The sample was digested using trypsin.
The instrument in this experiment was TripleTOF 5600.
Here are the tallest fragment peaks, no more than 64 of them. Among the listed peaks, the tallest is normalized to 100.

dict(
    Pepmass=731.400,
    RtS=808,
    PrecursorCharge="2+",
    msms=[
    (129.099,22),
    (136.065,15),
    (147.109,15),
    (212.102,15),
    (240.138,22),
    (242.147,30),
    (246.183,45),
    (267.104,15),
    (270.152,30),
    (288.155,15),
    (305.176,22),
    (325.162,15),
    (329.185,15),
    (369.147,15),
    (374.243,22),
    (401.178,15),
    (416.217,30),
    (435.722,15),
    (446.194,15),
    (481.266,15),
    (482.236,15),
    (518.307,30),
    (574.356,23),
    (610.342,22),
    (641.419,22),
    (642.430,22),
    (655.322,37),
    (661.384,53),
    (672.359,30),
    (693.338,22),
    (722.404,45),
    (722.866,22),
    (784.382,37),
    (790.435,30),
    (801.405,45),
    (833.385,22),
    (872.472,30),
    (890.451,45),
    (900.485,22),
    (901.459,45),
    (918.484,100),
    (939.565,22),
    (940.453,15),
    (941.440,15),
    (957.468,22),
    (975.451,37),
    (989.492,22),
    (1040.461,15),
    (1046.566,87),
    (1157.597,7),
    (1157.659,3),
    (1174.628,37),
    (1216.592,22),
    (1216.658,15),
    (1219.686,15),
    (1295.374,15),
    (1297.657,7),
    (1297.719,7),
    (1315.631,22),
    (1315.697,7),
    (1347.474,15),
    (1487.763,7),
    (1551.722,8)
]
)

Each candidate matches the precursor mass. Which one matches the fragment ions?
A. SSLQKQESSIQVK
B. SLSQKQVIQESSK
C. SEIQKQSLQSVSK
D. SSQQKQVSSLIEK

Pick A, SSLQKQESSIQVK. Matched fragment ions of the b and y series: 13 for A, 8 for B, 3 for C and 1 for D.

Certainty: 99%
Assignments: {"y2": 246.183, "y3": 374.243, "y5": 574.356, "y6": 661.384, "y7": 790.435, "y8": 918.484, "y9": 1046.566, "y10": 1174.628, "b3": 288.155, "b4": 416.217, "b6": 672.359, "b7": 801.405, "b12": 1315.697, "y8-H2O": 900.485, "y8-NH3": 901.459, "y10-NH3": 1157.597, "b7-NH3": 784.382, "b8-H2O++": 435.722, "b9-H2O": 957.468, "b12-H2O": 1297.657, "prec-H2O++": 722.404}